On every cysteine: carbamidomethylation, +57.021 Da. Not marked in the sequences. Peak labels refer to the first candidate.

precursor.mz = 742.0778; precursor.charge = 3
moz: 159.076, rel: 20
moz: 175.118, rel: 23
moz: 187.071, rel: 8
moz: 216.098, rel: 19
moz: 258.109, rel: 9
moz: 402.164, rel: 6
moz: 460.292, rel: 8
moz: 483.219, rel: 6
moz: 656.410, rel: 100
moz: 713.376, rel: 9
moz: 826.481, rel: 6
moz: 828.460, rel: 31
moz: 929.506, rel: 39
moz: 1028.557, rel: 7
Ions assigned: y1 +R 175.118 | y4 +ATL 460.292 | y6 +PV 656.410 | y8 +GD 828.460 | y9 +T 929.506 | y10 +V 1028.557 | b2 +SA 159.076 | b3 +G 216.098 | b5 +AD 402.164 | b8 +VVL 713.376 | b9 +I 826.481 | b6-H2O 483.219 | internal-AD 187.071 | internal-GEA 258.109
Shortlist:
  SAGADVVLIGEALVTGDPVATLR [0.99]
Modified residues: none
Elemental formula: C97H166N26O33
Mass error: +0.2 ppm
Intensity explained: 100%
Backbone bonds with an ion: 11 of 22
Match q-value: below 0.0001

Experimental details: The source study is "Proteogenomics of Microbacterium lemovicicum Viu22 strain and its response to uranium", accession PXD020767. Sample from Microbacterium sp. LEw-1055. The digesting enzyme was trypsin. The mass spectrometer used for acquisition was Q Exactive HF.